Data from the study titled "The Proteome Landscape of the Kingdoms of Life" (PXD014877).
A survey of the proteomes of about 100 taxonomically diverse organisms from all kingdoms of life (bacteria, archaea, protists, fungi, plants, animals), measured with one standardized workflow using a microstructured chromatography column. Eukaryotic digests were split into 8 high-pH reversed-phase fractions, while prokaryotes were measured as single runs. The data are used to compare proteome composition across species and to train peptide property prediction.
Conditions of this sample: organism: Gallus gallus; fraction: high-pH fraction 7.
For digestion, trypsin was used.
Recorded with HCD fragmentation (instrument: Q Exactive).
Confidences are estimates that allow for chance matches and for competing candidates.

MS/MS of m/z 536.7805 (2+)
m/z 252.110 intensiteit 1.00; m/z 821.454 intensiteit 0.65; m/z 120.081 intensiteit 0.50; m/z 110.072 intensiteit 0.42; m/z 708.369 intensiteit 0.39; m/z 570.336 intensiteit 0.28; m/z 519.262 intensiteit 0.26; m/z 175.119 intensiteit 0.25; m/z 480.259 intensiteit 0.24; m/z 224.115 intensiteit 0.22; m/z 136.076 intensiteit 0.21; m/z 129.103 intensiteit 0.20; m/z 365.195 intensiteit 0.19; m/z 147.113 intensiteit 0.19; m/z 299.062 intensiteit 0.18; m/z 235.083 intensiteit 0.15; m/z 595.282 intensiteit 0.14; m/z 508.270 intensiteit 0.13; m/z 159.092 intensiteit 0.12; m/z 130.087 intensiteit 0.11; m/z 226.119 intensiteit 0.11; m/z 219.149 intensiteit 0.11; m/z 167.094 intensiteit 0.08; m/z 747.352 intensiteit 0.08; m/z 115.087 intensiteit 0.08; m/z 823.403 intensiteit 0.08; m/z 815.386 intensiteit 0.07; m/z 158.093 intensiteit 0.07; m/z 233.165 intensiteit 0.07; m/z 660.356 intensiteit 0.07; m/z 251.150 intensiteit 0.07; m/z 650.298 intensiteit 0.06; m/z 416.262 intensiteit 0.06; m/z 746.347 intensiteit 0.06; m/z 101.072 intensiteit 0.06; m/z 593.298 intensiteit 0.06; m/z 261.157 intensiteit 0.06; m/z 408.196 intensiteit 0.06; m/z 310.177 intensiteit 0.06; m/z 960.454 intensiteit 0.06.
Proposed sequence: GH[+57.0215]LLDSFAR
P(correct): 0.70
Competing matches: none of these - 0.30
Observed mass: 1071.546 Da
Peak assignments:
  175.119 y(1)
  480.259 y(4)
  595.282 y(5)
  708.369 y(6)
  821.454 y(7)
  508.270 y(8)^2
  252.110 b(2)
  365.195 b(3)
  593.298 b(5)
  158.093 y(1)-17
  224.115 a(2)
  110.072 immonium H
  120.081 immonium F